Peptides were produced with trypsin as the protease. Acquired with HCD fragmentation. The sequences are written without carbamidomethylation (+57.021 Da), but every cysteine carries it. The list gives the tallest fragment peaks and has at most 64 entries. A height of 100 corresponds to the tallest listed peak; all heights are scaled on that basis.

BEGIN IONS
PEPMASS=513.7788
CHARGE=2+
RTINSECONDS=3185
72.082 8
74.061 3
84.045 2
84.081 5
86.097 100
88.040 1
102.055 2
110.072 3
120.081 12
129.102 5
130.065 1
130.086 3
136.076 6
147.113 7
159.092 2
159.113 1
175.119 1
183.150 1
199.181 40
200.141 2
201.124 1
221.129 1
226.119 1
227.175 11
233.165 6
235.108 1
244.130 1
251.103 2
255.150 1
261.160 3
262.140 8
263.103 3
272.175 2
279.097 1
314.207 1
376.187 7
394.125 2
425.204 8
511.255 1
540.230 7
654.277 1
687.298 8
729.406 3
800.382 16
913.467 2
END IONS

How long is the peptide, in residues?
Number of residues: 8.

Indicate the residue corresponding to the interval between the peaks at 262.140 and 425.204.
Between the peaks lies a gap of 163.064, matching tyrosine (Y), for which the residue mass is 163.063.

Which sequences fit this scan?
LILFDYDK
Reliability: very strong

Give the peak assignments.
84.081 [imm. K-NH3], 86.097 [imm. L/I], 88.040 [imm. D], 120.081 [imm. F], 129.102 [y1-H2O], 130.086 [y1-NH3], 136.076 [imm. Y], 147.113 [y1], 199.181 [a2], 227.175 [b2], 233.165 [int(LF-CO)], 235.108 [int(FD-CO)], 244.130 [y2-H2O], 251.103 [int(DY-CO)], 261.160 [int(LF)], 262.140 [y2], 263.103 [int(FD)], 279.097 [int(DY)], 376.187 [int(LFD)], 394.125 [int(DYD)], 425.204 [y3], 540.230 [y4], 687.298 [y5], 800.382 [y6], 913.467 [y7]

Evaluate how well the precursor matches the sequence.
The error is -0.3 ppm, given a calculated m/z of 513.7790.